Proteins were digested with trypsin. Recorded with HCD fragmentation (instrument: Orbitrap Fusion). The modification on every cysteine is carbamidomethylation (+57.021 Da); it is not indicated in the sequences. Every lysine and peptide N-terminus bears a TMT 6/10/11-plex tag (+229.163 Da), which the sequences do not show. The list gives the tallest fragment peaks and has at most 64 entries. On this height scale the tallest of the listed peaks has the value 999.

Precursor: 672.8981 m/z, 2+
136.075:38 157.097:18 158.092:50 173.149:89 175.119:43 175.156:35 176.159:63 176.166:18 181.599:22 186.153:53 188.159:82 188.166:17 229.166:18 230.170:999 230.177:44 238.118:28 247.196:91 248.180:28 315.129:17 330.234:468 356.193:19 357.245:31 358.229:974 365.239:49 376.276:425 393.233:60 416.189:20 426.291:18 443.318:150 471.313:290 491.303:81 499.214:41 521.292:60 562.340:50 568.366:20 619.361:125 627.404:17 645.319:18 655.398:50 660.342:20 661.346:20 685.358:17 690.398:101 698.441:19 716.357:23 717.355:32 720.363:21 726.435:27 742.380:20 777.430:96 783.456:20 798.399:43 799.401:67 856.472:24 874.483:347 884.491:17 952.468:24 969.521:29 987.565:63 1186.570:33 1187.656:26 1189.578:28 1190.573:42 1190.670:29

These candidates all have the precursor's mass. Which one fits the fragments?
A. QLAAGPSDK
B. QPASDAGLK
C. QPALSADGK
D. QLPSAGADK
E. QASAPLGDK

QLPSAGADK, choice D.

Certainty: near certain, 99%
Marked peaks:
* 230.17 = cleaved tag
* 315.13 = int. AGAD
* 330.23 = a1
* 358.23 = b1
* 376.28 = y1
* 443.32 = a2
* 471.31 = b2
* 491.30 = y2
* 499.21 = int. PSAGAD
* 562.34 = y3
* 568.37 = b3
* 619.36 = y4
* 627.40 = a4
* 655.40 = b4
* 690.40 = y5
* 698.44 = a5
* 726.44 = b5
* 777.43 = y6
* 783.46 = b6
* 856.47 = y7-H2O
* 874.48 = y7
* 969.52 = b8
* 987.57 = y8